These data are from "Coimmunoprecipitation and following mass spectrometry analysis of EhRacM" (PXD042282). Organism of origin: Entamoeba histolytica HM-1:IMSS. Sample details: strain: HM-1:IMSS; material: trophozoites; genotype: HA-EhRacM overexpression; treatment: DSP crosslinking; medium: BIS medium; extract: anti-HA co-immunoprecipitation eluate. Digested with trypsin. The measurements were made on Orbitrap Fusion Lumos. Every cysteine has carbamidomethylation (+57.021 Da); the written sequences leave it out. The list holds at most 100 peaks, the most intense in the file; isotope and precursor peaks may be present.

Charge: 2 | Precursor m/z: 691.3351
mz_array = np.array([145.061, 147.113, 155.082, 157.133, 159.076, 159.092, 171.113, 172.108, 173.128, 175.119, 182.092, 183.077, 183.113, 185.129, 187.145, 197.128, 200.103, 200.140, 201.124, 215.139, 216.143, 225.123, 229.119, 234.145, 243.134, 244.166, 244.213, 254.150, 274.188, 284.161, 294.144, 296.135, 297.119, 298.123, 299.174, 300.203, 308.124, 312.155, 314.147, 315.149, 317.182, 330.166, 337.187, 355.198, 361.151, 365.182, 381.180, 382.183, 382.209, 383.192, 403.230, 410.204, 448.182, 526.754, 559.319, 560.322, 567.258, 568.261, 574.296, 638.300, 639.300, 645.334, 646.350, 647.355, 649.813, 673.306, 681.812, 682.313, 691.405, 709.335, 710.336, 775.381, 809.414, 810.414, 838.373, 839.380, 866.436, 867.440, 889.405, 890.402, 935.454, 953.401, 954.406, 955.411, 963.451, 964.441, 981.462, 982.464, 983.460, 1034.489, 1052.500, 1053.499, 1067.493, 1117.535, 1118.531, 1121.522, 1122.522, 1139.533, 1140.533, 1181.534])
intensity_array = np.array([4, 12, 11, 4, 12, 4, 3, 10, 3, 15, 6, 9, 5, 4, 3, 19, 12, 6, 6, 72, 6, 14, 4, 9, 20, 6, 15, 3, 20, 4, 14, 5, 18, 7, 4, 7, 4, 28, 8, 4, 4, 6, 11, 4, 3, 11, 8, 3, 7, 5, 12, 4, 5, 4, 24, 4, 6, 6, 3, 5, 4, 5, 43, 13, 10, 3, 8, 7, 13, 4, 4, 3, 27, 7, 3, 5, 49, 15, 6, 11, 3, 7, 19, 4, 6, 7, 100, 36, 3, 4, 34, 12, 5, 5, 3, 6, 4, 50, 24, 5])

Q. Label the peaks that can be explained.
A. y1 175.119; y2 274.188; y3 403.230; y5 559.319; y6 646.350; y7 809.414; y8 866.436; y9 981.462; y10 1052.500; y10++ 526.754; y11 1139.533; b2 243.134; b3 330.166; y9-H2O 963.451; y9-NH3 964.441; y10-H2O 1034.489; y11-H2O 1121.522; b2-H2O 225.123; b3-H2O 312.155; b4-H2O 383.192; a2 215.139; int. SG 145.061; int. SA 159.076; int. LS-CO 173.128; int. LS-H2O 183.113; int. LS 201.124; int. VE 229.119; int. GYS 308.124; a2 isotope 216.143; y5 isotope 560.322; y6 isotope 647.355; y7 isotope 810.414; y8 isotope 867.440; y9 isotope 982.464; y9 2nd isotope 983.460; y10 isotope 1053.499; y11-H2O isotope 1122.522; y11 isotope 1140.533

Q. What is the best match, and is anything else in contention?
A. ELSADGYSGVEVR
Confidence in the match: near certain, 99%
Another precursor seems to contribute: QANIDEAAWM(+15.99)SK/2 at m/z 690.32, with y1 147.113; b2 200.103; y2 234.145; b3 314.147; y3 381.180; y4 567.258; y5 638.300; y6 709.335; y7 838.373; y8 953.401